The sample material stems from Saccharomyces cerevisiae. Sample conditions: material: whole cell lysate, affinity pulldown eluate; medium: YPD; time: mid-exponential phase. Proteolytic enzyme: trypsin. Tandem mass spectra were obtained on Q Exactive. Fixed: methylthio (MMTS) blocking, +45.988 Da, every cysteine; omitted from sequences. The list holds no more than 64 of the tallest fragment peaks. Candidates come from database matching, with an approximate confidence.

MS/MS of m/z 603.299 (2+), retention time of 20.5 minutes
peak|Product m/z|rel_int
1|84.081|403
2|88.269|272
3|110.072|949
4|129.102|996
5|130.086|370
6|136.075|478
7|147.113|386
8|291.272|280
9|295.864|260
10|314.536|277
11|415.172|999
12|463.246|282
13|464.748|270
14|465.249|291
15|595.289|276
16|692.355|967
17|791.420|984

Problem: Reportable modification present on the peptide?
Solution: No reportable modification.

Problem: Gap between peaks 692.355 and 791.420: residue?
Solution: gap=99.065; residue=valine (V); residue mass=99.068

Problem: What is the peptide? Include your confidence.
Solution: YNHVQTSTQK
Conf.: 99%

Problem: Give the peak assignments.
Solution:
m/z 84.081: immonium K-NH3
m/z 110.072: immonium H
m/z 129.102: y1-H2O
m/z 130.086: y1-NH3
m/z 136.075: immonium Y
m/z 147.113: y1
m/z 415.172: b3
m/z 463.246: y4
m/z 464.748: y8²⁺
m/z 465.249: y8²⁺ 13C
m/z 692.355: y6
m/z 791.420: y7

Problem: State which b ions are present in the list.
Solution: b3.

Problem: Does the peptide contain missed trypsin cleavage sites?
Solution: Zero.

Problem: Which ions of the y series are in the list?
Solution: y1, y4, y6, y7 and y8.

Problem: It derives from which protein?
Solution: Protein MRH1 (MRH1, Q12117), residues 95 to 104 (not unique: other genes encoding it, 1).